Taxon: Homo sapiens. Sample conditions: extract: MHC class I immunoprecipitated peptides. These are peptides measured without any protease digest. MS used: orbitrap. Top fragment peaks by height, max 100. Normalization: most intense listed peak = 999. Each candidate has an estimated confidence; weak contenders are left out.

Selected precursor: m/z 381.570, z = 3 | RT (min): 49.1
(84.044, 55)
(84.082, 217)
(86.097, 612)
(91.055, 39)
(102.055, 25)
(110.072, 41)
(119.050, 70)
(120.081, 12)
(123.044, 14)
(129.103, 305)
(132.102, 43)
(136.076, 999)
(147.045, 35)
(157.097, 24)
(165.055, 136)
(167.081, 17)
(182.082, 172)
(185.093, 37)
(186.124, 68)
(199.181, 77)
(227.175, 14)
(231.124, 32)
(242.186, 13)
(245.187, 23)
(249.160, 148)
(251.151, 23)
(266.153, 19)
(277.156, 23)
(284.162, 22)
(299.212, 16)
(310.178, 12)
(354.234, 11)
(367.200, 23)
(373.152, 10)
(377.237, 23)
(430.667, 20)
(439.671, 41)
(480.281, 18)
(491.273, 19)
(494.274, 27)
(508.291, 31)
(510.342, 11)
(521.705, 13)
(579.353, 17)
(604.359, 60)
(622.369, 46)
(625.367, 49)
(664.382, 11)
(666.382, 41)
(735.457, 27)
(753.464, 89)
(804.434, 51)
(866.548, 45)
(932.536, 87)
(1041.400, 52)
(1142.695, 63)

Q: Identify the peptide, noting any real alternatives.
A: YIIKDKHIL - high

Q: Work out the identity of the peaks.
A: 136.076 imm. Y, 86.097 imm. L/I, 84.082 imm. K-NH3, 249.160 a2+, 753.464 y6+, 1142.695 parent+, 625.367 y5+, 866.548 y7+, 132.102 y1+, 110.072 imm. H, 735.457 y6-H2O+, 494.274 int(DKHI), 245.187 y2+, 277.156 b2+, 251.151 int(HI), 377.237 y6++, 227.175 y2-H2O+, 242.186 int(IK), 510.342 y4+